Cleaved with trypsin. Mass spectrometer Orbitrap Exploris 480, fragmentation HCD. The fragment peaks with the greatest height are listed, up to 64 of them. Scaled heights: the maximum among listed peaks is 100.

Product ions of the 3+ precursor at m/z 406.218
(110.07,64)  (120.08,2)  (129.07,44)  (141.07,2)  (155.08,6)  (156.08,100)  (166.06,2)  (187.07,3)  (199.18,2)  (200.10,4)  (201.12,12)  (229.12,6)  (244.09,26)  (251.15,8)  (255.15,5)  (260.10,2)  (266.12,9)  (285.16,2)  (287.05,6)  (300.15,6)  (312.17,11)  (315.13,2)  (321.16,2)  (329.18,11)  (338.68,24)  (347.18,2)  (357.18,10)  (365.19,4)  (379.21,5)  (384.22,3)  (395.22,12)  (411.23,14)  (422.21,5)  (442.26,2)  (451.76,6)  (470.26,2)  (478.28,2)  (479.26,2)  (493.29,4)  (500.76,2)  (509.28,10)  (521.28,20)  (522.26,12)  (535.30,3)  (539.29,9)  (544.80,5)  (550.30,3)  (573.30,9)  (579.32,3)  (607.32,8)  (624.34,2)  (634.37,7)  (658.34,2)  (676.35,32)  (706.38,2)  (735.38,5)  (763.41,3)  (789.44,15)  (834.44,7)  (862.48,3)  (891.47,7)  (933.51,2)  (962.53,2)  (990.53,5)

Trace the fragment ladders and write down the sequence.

Converting the precursor at m/z 406.218 (3+) to neutral mass gives 1215.632 Da.

With water plus a proton (19.018) as the starting point, the y ladder from the C-terminus reads:
y1 156.08: +137.06 = H
y2 255.15: +99.07 = V
y3 312.17: +57.02 = G
y4 411.23: +99.06 = V
y5 539.29: +128.06 = Q
y6 676.35: +137.06 = H
y7 789.44: +113.09 = L/I
From the last y ion to the whole peptide (MH+): 427.20 = a stretch that the mass alone does not identify

Starting from a proton (1.007), the b series reads from the N-terminus:
b? 129.07: +128.06 = possibly Q, or A + G
b? 200.10: +71.03 = A
b? 315.13: +115.03 = D

Across the two ladders, b 315.13 to the complement of y 789.44: 113.08 = L/I

These singly charged ions give only part of the sequence: <128.06>ADLLHQVGVH. L stands for leucine or isoleucine, which have the same mass.

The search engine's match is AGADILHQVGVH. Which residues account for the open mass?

128.06 = AG (calculated 128.059)
The whole peptide comes to 1215.636 Da, against 1215.632 measured.

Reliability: 99%
Fragment assignments:
mz,ion
110.07,imm H
129.07,b_2
156.08,y_1
187.07,int. AD
200.10,b_3
201.12,int. DI-CO
229.12,int. DI
244.09,int. GAD
251.15,int. LH
255.15,y_2
266.12,int. HQ
285.16,int. QVG
300.15,int. ADI
312.17,y_3
315.13,b_4
338.68,y_6++
357.18,int. GADI
365.19,int. HQV
379.21,int. LHQ
384.22,int. QVGV
395.22,y_7++
411.23,y_4
422.21,int. HQVG
451.76,y_8++
478.28,int. LHQV
479.26,int. DILH
500.76,y_9-NH3++
509.28,y_9++
522.26,y_5-NH3
539.29,y_5
544.80,y_10++
573.30,y_11++
676.35,y_6
789.44,y_7